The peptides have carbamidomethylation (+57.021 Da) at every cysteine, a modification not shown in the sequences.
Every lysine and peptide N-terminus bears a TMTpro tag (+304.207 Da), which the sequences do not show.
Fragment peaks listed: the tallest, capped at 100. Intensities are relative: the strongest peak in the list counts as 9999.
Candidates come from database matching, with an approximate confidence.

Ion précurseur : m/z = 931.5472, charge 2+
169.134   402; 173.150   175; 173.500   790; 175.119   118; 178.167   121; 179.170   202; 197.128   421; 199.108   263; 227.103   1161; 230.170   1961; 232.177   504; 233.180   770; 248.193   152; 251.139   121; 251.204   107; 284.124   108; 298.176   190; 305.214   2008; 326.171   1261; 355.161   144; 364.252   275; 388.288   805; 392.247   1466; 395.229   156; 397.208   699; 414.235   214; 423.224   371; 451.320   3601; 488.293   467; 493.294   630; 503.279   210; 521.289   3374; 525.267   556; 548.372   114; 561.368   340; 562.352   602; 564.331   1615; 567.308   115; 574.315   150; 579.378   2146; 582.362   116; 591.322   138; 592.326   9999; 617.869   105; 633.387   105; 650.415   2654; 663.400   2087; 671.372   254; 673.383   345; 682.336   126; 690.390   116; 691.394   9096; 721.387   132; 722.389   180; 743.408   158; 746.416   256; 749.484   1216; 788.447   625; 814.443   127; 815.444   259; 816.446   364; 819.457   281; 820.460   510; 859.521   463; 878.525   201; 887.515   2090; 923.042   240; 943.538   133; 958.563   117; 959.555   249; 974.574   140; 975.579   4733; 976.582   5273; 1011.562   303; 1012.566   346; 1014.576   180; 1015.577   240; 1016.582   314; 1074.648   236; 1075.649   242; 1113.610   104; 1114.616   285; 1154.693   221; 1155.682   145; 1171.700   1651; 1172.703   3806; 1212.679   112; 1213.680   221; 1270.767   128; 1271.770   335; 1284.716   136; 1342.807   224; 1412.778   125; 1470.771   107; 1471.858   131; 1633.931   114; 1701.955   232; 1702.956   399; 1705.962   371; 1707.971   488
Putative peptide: SEAVPVPEVAQK
Certainty: high, 99%
Chemical formula: C71[13C]14H142N16[15N]4O25
Calculated monoisotopic mass: 1861.0806 Da
Precursor error: -0.4 ppm
Explained intensity: 77%
Bond coverage: 11 of 11
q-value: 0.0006
Protein: Neurabin-1 (Ppp1r9a, O35867)
Protein positions: 274-285
Measured neutral mass: 1861.080 Da
Peaks accounted for: y1 451.320; y2 579.378; y3 650.415; y4 749.484; y5 878.525; y6 975.579; y6²⁺ 488.293; y7 1074.648; y8 1171.700; y9 1270.767; b1 392.247; b2 521.289; b3 592.326; b4 691.394; b5 788.447; b6 887.515; b8 1113.610; b9 1212.679; y2-H2O 561.368; y2-NH3 562.352; y3-NH3 633.387; b2-H2O 503.279; b3-H2O 574.315; b4-H2O 673.383; a1 364.252; a2 493.294; a3 564.331; a4 663.400; a6 859.521; parent-NH3²⁺ 923.042; int. VP-CO 169.134; int. VP 197.128; int. PE-CO 199.108; int. PE 227.103; int. VPE 326.171; int. EAVP 397.208; int. PVPE 423.224; int. PEVAQ 525.267; tag ion 305.214; y6 isotope 976.582; y7 isotope 1075.649

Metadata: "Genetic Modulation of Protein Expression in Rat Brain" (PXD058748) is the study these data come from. The sample was taken from Rattus norvegicus. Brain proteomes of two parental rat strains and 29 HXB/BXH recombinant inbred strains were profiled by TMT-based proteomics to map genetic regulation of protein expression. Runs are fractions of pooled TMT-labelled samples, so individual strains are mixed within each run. Recorded for this sample: material: whole brain. Digestion protease: trypsin. The peptide ions were fragmented by HCD; the mass spectrometer was Orbitrap Fusion.